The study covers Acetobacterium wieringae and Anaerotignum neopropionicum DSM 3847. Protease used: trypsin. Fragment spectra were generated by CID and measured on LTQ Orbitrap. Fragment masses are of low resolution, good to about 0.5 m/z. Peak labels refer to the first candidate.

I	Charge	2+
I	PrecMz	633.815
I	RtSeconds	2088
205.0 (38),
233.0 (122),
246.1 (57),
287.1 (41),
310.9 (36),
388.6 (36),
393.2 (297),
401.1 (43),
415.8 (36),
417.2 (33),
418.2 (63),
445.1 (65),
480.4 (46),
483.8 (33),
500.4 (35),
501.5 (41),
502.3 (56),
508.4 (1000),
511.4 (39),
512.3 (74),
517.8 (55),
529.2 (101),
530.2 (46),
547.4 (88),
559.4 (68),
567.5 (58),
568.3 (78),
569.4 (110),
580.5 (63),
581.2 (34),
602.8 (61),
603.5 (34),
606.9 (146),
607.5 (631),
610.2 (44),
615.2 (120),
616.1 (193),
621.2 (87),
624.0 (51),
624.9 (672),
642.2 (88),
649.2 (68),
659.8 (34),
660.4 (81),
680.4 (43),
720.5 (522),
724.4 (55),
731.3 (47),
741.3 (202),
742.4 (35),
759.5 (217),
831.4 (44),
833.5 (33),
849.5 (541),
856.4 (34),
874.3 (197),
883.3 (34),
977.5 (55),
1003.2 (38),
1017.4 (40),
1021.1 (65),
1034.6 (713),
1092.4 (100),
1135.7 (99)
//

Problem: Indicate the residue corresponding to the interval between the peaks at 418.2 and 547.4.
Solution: With a residue mass of 129.0, glutamate (E) matches the gap of 129.2.

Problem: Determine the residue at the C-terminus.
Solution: Residue: arginine (R).

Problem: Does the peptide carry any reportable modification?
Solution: Nope.

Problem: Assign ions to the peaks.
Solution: y2 at 246.1; y3 at 393.2; y4 at 508.4; y5 at 607.5; y6 at 720.5; y7 at 849.5; y8 at 977.5; y9 at 1034.6; y9++ at 517.8; y10 at 1135.7; b2 at 233.0; b4 at 418.2; b5 at 547.4; b6 at 660.4; b7 at 759.5; b8 at 874.3; b10 at 1092.4; b4-NH3 at 401.1; b5-H2O at 529.2; b6-H2O at 642.2; b7-H2O at 741.3; b8-H2O at 856.4; precursor-H2O++ at 624.9

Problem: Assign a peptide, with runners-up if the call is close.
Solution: MTGQELVDFAR
Confidence: secure
Alternative assignments: none

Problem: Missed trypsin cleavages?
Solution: Missed sites: 0.

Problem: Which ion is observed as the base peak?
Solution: At m/z 508.4 the ion is y4, which denotes the last 4 residues (DFAR), charge 1+.